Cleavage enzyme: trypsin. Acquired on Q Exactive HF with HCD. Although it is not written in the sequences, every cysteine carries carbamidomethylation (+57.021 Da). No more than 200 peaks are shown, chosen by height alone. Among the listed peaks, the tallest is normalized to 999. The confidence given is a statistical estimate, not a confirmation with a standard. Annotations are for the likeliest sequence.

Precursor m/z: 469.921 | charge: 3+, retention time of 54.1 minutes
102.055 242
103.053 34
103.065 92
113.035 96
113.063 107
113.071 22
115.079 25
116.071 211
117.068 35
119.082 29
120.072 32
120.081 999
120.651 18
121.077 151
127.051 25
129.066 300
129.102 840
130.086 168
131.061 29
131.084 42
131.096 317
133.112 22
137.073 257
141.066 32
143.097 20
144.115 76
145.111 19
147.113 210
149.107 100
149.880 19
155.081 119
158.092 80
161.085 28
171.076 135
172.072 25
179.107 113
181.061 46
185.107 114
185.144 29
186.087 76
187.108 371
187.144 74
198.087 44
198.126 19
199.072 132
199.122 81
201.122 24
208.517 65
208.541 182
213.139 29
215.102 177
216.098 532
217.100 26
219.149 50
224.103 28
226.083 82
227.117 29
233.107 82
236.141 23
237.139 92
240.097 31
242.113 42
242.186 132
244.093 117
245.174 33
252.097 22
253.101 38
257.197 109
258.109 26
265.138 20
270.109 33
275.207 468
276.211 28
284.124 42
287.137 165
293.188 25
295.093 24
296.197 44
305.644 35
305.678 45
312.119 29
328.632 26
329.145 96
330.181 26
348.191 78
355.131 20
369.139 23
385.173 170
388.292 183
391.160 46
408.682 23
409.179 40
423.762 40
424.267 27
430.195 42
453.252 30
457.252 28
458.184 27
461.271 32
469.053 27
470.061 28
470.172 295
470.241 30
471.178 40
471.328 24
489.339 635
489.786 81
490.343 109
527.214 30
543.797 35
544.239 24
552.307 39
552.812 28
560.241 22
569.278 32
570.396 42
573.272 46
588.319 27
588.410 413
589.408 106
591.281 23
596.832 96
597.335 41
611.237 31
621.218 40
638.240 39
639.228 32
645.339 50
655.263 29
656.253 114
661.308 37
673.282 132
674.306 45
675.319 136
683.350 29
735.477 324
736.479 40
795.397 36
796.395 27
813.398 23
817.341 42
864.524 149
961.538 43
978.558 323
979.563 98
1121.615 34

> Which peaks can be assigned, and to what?
102.055 is immonium E, 120.081 is immonium F, 129.102 is y1-H2O, 130.086 is y1-NH3, 147.113 is y1, 158.092 is internal-NA-CO, 186.087 is internal-NA, 187.108 is internal-AE[+14.0157]-CO, 198.087 is b2-H2O, 199.072 is b2-NH3, 201.122 is internal-VT, 215.102 is internal-AE[+14.0157], 216.098 is b2, 217.100 is b2 M+1, 226.083 is internal-NE-H2O, 240.097 is internal-E[+14.0157]N-H2O, 242.186 is internal-IK, 244.093 is internal-NE, 245.174 is y4²⁺, 257.197 is y2-H2O, 258.109 is internal-E[+14.0157]N, 270.109 is b3-NH3, 275.207 is y2, 276.211 is y2 M+1, 287.137 is b3, 329.145 is internal-NAE[+14.0157], 330.181 is internal-FVT-H2O, 348.191 is internal-FVT, 388.292 is y3, 391.160 is internal-NEF, 423.762 is y7-H2O²⁺, 424.267 is y7-H2O²⁺ M+1, 430.195 is b4, 471.328 is y4-H2O, 489.339 is y4, 489.786 is y8²⁺, 490.343 is y4 M+1, 527.214 is b5-NH3, 544.239 is b5, 552.307 is y9-H2O²⁺, 552.812 is y9-H2O²⁺ M+1, 570.396 is y5-H2O, 588.319 is y10-NH3²⁺, 588.410 is y5, 589.408 is y5 M+1, 596.832 is y10²⁺, 597.335 is y10²⁺ M+1, 645.339 is y11-NH3²⁺, 655.263 is b6-H2O, 656.253 is b6-NH3, 673.282 is b6, 735.477 is y6, 736.479 is y6 M+1, 864.524 is y7, 961.538 is y8-NH3, 978.558 is y8, 979.563 is y8 M+1, 1121.615 is y9

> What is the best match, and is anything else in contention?
  TNAE[+14.0157]NEFVTIKK [strong]

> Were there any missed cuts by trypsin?
Missed after K11; count 1.

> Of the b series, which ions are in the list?
b2, b3, b4, b5 and b6.